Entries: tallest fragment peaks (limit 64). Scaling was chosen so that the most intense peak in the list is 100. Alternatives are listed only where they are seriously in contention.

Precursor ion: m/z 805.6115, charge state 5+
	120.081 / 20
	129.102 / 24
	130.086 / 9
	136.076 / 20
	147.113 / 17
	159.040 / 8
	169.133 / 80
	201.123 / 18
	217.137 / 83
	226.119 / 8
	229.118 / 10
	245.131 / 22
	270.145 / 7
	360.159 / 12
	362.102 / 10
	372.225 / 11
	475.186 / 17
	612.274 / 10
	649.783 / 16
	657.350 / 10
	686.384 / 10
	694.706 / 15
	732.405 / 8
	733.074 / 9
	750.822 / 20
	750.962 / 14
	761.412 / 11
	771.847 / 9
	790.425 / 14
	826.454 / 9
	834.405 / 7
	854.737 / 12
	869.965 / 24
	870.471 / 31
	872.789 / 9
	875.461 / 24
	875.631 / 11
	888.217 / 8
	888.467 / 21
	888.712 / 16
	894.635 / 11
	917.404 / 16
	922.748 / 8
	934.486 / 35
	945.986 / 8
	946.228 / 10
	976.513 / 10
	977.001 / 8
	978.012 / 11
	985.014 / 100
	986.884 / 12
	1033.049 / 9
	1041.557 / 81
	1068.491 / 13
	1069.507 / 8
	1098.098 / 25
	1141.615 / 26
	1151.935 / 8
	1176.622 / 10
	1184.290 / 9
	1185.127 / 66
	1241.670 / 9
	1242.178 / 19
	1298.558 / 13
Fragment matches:
y17++: 985.014
a2: 217.137
y18++: 1041.557
y21++: 1185.127
y16++: 934.486
y15++ 13C: 870.471
y20++: 1141.615
y19++: 1098.098
y15++: 869.965
y1-H2O: 129.102
b2: 245.131
immonium Y: 136.076
immonium F: 120.081
y22++ 13C: 1242.178
internal IS: 201.123
y1: 147.113
b4: 475.186
y18+++: 694.706
y21+++: 790.425
b3: 360.159
y20+++: 761.412
internal MDD: 362.102
y21-NH3++: 1176.622
b14++: 771.847
y14++: 826.454
y1-NH3: 130.086
y22++: 1241.670
y18-NH3++: 1033.049
y19+++: 732.405
Best match: LMDDPGSSTKFEYAISSLITESQNSLNRHLRSVAEK
Certainty: 0.90
Calculated mass: 4023.0008 Da
Precursor mass error: +5.1 ppm
Cleavages seen: 13 of 35
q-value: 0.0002
Protein: Uncharacterized protein LOC113498449 (LOC113498449, A0A7E5W0W7)
Protein positions: 323-358
Neutral mass: 4023.021 Da

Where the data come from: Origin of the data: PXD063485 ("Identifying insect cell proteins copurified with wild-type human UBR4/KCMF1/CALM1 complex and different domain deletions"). Sample source (organism): Trichoplusia ni. Sample details: strain: High Five cells; material: purified recombinant human UBR4/KCMF1/CALM1 complex with copurified insect proteins; extract: HisTrap affinity and size-exclusion purification. For digestion, trypsin was used. Acquisition: HCD on Orbitrap Exploris 480.